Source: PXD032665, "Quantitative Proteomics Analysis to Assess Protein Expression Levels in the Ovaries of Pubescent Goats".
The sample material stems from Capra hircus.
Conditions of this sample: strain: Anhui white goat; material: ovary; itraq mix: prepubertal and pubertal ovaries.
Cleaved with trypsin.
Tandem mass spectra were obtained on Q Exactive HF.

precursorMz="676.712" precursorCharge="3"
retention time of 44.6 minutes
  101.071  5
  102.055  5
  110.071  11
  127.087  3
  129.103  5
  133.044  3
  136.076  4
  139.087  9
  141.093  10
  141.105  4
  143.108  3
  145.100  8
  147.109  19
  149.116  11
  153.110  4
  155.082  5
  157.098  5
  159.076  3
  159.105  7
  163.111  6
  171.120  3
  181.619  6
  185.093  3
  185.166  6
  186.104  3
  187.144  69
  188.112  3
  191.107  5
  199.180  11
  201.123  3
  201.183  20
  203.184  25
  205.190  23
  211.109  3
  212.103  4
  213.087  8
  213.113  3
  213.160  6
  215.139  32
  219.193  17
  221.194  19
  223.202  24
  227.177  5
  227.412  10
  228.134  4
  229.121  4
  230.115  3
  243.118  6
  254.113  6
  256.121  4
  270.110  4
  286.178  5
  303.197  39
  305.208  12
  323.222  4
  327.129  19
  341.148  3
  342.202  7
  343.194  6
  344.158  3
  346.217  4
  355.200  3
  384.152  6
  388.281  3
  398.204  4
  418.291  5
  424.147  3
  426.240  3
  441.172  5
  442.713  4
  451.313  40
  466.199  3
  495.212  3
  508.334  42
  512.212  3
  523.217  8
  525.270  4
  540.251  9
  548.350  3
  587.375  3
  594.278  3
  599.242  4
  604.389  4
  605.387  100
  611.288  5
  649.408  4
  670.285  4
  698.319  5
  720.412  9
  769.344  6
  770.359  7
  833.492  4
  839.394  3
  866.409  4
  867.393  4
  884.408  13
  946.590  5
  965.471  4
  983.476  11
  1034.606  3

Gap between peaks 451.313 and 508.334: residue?
Difference 57.021, in line with glycine (G) (residue mass 57.021).

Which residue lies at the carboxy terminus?
Lysine (K).

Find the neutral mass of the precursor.
Computed: 2027.114 Da. Method: (m/z − 1.00728) × 3.

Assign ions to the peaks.
127.087 -> GP-CO internal, 155.082 -> GP internal, 159.076 -> AS internal, 187.144 -> a2+, 212.103 -> GGP internal, 213.087 -> PD internal, 215.139 -> b2+, 286.178 -> b3+, 303.197 -> y3++, 305.208 -> cleaved tag, 327.129 -> PDN internal, 342.202 -> LLD internal, 343.194 -> LASA internal, 355.200 -> b4-H2O+, 426.240 -> b5-H2O+, 451.313 -> y1+, 508.334 -> y2+, 587.375 -> y3-H2O+, 605.387 -> y3+, 720.412 -> y4+, 770.359 -> b9+, 833.492 -> y5+, 866.409 -> b10-H2O+, 867.393 -> b10-NH3+, 884.408 -> b10+, 946.590 -> y6+, 965.471 -> b11-H2O+, 983.476 -> b11+

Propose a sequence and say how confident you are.
TLASAGGPDNVVLLDPGK(+304.21)
How sure: almost certain, 99%